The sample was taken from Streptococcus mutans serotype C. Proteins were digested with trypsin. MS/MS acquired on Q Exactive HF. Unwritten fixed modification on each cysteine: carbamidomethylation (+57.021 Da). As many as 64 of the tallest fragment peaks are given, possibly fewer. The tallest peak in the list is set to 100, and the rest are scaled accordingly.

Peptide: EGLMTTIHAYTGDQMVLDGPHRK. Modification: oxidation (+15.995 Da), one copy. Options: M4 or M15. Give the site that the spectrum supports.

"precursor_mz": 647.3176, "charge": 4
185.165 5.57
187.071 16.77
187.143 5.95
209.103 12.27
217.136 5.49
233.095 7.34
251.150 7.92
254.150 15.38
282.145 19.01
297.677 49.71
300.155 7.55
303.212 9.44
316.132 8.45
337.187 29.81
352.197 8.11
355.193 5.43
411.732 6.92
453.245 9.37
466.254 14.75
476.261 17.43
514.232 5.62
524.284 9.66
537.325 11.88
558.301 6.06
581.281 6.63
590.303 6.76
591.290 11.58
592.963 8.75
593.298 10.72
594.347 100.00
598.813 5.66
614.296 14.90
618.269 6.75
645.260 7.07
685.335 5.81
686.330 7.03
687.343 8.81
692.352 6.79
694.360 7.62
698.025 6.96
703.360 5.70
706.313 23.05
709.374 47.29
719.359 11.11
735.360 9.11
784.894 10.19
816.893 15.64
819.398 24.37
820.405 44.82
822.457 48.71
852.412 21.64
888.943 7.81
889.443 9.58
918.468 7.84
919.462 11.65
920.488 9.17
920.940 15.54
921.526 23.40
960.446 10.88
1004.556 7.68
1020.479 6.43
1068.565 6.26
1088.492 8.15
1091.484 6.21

There is a fit between y14^2 at 816.893, y15^2 at 852.412 and y16^2 at 920.940 and M15, and none between y14^2 at 816.893, y15^2 at 852.412 and y16^2 at 920.940 and M4. EGLMTTIHAYTGDQM[Oxidation]VLDGPHRK, modified at M15.

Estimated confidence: 99%
Assigned peaks:
m/z 187.071: b2
m/z 209.103: internal HA
m/z 233.095: internal MT
m/z 251.150: internal IH
m/z 282.145: b3-18
m/z 297.677: y5^2
m/z 300.155: b3
m/z 303.212: y2
m/z 352.197: internal TIH
m/z 355.193: y6^2
m/z 411.732: y7^2
m/z 453.245: internal TTIH
m/z 514.232: b5-18
m/z 537.325: y4
m/z 590.303: y10-17^2
m/z 594.347: y5
m/z 598.813: y10^2
m/z 614.296: y16^3
m/z 692.352: y6-17
m/z 703.360: y13-64^2
m/z 709.374: y6
m/z 719.359: y19^3
m/z 735.360: y13^2
m/z 784.894: y14-64^2
m/z 816.893: y14^2
m/z 822.457: y7
m/z 852.412: y15^2
m/z 888.943: y16-64^2
m/z 889.443: y16-64^2 M+1
m/z 920.940: y16^2
m/z 921.526: y8
m/z 1004.556: y9-64
m/z 1068.565: y9
Probable co-eluting peptide: EANKPYSGTAVIDDFGPR (3+, m/z 646.32): y4 476.261, y5 591.290, y6 706.313, y7 819.398, y8 918.468